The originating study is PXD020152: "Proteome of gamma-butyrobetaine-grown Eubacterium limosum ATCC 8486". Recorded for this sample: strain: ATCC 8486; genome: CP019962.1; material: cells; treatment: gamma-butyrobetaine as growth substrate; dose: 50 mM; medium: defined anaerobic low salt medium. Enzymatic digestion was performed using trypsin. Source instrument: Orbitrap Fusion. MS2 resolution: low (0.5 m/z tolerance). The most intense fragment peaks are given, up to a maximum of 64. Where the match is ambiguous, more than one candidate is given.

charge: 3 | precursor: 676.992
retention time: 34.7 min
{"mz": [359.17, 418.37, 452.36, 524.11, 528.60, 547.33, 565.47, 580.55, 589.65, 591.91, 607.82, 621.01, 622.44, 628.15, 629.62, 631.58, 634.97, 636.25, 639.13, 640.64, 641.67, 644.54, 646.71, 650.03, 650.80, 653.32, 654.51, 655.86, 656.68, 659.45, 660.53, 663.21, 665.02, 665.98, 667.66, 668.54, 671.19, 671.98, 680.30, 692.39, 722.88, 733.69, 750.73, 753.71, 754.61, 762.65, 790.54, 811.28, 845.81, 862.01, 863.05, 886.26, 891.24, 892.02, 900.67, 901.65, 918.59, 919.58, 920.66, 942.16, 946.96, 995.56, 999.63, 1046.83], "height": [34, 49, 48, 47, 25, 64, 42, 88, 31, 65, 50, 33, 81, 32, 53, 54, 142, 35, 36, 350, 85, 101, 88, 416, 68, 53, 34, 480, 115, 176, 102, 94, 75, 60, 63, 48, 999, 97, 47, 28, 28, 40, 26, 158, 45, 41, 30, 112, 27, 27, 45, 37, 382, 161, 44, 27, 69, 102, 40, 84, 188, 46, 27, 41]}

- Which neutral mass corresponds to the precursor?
  Evaluating 3 × (m/z − 1.00728) gives 2027.954 Da.

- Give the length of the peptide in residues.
  Length: 17 residues.

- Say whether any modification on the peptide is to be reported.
  Yes. Modification(s): oxidation on M1 and carbamidomethylation on C3.

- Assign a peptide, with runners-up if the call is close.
  M(+15.99)TC(+57.02)DFAQLKEELEALSK (0.99)

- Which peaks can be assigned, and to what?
  * 418.37 = y4
* 580.55 = y10++
* 621.01 = b10++
* 644.54 = y11++
* 653.32 = b5-H2O
* 753.71 = y13++
* 811.28 = y14++
* 891.24 = y15++
* 918.59 = y8